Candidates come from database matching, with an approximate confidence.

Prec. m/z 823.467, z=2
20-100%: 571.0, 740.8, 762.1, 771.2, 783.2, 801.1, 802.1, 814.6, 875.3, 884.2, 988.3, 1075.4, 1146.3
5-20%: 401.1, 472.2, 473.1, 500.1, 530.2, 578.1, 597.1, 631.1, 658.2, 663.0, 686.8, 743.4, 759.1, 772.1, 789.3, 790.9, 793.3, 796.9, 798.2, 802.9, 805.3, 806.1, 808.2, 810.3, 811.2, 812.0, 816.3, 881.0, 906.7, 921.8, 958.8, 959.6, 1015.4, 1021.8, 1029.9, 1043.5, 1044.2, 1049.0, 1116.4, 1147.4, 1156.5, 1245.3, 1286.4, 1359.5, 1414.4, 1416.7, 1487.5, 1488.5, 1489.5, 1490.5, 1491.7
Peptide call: [TMT6plex]-GNVASLIMTGLQGR
Conf.: 99%
Formula: C67[13C]4H125N20[15N]O21S | Calculated mass: 1644.9184 Da | Matched intensity: 52% | Organism: Mus musculus | Observed mass: 1644.919 Da | Order taken from the database: G13-R14
Peaks accounted for: 401.1 b(2) | 472.2 a(3) | 473.1 y(4) | 500.1 b(3) | 530.2 y(5) | 571.0 b(4) | 631.1 y(6) | 658.2 b(5) | 762.1 y(7) | 771.2 b(6) | 772.1 b(6)+i | 814.6 precursor-H2O(2+) | 875.3 y(8) | 884.2 b(7) | 988.3 y(9) | 1015.4 b(8) | 1075.4 y(10) | 1116.4 b(9) | 1146.3 y(11) | 1147.4 y(11)+i | 1156.5 b(10)-NH3 | 1286.4 b(11) | 1359.5 y(13) | 1414.4 b(12)

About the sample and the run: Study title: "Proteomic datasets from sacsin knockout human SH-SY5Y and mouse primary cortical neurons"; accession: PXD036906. Species of origin: Mus musculus. Cleaved with trypsin. Fragmentation mode: CID. Fragment masses are of low resolution, good to about 0.5 m/z.